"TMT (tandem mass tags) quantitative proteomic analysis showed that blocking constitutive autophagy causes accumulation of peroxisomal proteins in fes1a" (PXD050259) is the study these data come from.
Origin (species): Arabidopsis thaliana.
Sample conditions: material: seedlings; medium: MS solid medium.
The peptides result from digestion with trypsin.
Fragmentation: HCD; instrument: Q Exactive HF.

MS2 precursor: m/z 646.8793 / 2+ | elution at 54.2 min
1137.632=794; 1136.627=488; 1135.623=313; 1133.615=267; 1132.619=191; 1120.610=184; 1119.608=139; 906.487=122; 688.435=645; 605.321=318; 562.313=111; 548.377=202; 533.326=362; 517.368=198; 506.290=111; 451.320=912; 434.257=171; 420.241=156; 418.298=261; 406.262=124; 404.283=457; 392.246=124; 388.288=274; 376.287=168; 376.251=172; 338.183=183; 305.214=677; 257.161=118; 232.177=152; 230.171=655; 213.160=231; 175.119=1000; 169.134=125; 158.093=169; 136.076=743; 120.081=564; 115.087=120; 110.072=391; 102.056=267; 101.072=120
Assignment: (tmtpro)-ANDLTSIVR (confident)
Modifications: a TMTpro tag on the N-terminus
Chemical formula: C49[13C]7H98N14[15N]2O18
Share of listed intensity explained: 25%
Bonds covered: 4 of 8
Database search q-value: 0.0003
Observed mass: 1291.744 Da
Fragment assignments: 158.09: y1-NH3, 175.12: y1, 257.16: y2-NH3, 305.21: whole tag, 376.25: b1, 605.32: b3, 688.44: y6, 906.49: b6